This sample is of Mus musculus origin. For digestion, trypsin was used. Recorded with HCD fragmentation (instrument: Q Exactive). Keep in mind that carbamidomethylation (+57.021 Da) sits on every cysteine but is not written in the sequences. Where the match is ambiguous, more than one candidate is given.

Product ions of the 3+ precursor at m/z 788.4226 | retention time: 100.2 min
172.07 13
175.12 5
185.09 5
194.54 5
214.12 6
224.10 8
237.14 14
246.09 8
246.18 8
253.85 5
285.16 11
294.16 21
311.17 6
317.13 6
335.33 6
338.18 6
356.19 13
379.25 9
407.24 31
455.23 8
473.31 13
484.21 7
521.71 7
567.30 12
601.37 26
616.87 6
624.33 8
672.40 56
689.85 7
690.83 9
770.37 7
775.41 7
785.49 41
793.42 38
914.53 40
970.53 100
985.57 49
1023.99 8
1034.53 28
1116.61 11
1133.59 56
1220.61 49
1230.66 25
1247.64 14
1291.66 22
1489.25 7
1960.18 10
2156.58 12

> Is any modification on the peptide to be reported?
No reportable modification.

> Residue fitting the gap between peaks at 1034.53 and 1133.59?
Taking the difference yields 99.06, in agreement with valine (V), residue mass 99.07.

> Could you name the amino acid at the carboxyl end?
Lysine (K).

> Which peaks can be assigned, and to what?
246.18 y2 +VK; 473.31 y4 +QV; 601.37 y5 +Q; 672.40 y6 +A; 785.49 y7 +L; 914.53 y8 +E; 985.57 y9 +A; 1116.61 y10 +M; 1230.66 y11 +N; 237.14 b2 +VH; 294.16 b3 +G; 407.24 b4 +L; 793.42 b8; 1034.53 b11 +PSG; 1133.59 b12 +V; 567.30 b12^2+; 1247.64 b13 +N; 624.33 b13^2+; 689.85 b14^2+ +M; 775.41 b8-H2O; 379.25 a4; 185.09 internal SP; 214.12 internal VN; 246.09 internal NM; 317.13 internal NMA; 356.19 internal QQV; 455.23 internal PSGVN

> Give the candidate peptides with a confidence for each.
  VHGLPTTSPSGVNMAELAQQVVK: 0.99